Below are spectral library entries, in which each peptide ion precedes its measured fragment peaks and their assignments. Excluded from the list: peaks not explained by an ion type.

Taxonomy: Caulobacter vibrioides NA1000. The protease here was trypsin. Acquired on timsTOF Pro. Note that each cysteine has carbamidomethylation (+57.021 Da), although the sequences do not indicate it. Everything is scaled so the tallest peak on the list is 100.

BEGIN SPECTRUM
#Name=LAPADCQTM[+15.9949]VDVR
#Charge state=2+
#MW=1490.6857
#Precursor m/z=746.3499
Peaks
[645.290,3] (y11-H2O(2+))
[689.813,5] (y12(2+))
[737.342,5] (p-H2O(2+))
[756.344,2] (b7)
[1103.490,4] (b10)
[1154.516,2] (b11-CH4SO)
[1210.517,3] (y10)
[1218.530,4] (b11)
[1243.570,13] (y11-CH4SO)
[1307.570,100] (y11)
[1317.567,3] (b12)
END SPECTRUM
Estimated probability: 99%